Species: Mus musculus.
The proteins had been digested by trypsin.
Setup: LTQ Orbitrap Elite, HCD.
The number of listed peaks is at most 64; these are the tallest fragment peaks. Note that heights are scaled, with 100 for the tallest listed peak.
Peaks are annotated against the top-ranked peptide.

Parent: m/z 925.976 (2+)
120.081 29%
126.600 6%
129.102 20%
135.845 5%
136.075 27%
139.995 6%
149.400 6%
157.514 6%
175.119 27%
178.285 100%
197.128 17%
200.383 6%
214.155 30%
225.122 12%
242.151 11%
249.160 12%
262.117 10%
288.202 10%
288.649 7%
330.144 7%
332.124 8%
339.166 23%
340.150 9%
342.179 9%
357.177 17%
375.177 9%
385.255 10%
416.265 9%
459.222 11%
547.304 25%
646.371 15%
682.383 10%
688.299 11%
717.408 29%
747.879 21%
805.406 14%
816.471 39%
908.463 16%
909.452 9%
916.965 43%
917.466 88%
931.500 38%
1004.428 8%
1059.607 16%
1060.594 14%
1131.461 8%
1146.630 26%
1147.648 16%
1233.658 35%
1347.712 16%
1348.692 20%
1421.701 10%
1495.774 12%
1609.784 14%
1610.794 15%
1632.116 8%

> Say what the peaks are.
y1 (175.119); y2 (288.202); y3 (416.265); y4 (547.304); y5 (646.371); y6 (717.408); y7 (816.471); y8 (931.500); y9 (1059.607); y10 (1146.630); y11 (1233.658); y12 (1347.712); y13 2+ (747.879); y14 (1609.784); y14 2+ (805.406); b2 (242.151); b3 (357.177); b2-NH3 (225.122); b3-H2O (339.166); b3-NH3 (340.150); b6-NH3 (688.299); a2 (214.155); prec-H2O 2+ (916.965); prec-NH3 2+ (917.466); int FN (262.117); immonium F (120.081); y14 iso1 (1610.794)

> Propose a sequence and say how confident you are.
QLDFNSSKDVAVMQLR (very strong)

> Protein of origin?
Coatomer subunit alpha (Copa, Q8CIE6), residues 343 to 358.

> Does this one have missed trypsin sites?
Missed cleavages: 1; C-terminal to K8.

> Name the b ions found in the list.
b2 and b3.